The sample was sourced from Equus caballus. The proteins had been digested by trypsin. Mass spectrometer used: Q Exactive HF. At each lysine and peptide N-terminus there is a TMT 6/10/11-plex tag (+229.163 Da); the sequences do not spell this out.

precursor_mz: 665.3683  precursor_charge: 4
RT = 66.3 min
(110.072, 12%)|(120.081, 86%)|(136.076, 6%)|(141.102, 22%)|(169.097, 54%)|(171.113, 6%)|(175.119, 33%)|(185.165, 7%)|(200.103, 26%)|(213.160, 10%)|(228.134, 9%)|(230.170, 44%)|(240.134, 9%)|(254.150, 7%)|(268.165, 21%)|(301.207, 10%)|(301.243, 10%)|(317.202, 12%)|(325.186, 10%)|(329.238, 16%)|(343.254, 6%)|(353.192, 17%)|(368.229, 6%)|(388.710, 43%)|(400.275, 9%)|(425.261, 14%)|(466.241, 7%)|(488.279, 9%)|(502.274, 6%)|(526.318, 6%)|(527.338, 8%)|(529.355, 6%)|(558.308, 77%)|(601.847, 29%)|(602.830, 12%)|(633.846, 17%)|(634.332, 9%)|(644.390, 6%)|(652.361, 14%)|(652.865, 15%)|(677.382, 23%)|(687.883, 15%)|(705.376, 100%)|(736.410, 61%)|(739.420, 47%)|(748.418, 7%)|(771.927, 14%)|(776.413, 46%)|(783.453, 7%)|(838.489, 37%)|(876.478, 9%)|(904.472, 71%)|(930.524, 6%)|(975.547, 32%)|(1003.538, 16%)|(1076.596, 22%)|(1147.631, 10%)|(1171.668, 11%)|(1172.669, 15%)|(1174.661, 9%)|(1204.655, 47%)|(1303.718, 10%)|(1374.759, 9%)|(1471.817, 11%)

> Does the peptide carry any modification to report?
None.

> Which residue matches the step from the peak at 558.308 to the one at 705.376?
With a residue mass of 147.068, phenylalanine (F) matches the gap of 147.068.

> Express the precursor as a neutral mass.
2657.444 Da [(m/z − 1.00728) × 4].

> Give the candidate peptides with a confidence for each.
SPSGFAQVLAPAVGATHVSQVHIR (0.99)

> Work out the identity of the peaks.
[(175.12, "y1"), (425.26, "y3"), (739.42, "y6"), (838.49, "y7"), (975.55, "y8"), (488.28, "y8 2+"), (1076.60, "y9"), (1147.63, "y10"), (1204.66, "y11"), (602.83, "y11 2+"), (1303.72, "y12"), (652.36, "y12 2+"), (1374.76, "y13"), (687.88, "y13 2+"), (1471.82, "y14"), (736.41, "y14 2+"), (771.93, "y15 2+"), (317.20, "b1"), (558.31, "b4"), (705.38, "b5"), (776.41, "b6"), (904.47, "b7"), (1003.54, "b8"), (677.38, "a5"), (748.42, "a6"), (876.48, "a7"), (141.10, "int AP-CO"), (169.10, "int AP"), (171.11, "int AV"), (185.17, "int VL-CO"), (200.10, "int AQ"), (213.16, "int VL"), (228.13, "int QV"), (240.13, "int APA"), (268.17, "int PAV"), (325.19, "int PAVG"), (110.07, "Imm-H"), (120.08, "Imm-F"), (230.17, "intact tag"), (652.87, "y12 2+ M+1")]